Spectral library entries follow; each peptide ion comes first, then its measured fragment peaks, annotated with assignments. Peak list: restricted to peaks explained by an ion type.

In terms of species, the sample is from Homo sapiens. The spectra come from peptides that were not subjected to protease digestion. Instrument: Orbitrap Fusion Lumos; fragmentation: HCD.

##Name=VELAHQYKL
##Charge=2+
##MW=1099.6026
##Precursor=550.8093
# mass/charge  Int. %  ion
110.071  16  imm. H
132.102  16  y1
136.076  98  imm. Y
201.123  78  a2
229.118  100  b2
260.197  19  y2
322.187  8  LAH internal
337.163  10  AHQ internal
342.202  19  b3
344.693  6  y5++
380.213  10  y6++
423.261  7  y3
436.753  27  y7++
450.245  15  LAHQ internal
485.259  10  b8++
492.270  16  y8-H2O++
500.226  8  AHQY internal
501.274  25  y8++
533.308  6  y4-H2O
541.805  9  prec-H2O++
557.281  9  HQYK internal
678.359  30  b6
688.378  40  y5
759.416  52  y6
813.425  8  a7
841.419  41  b7
872.500  74  y7
969.513  13  b8
983.527  5  y8-H2O
1001.544  28  y8
Confidence: 99%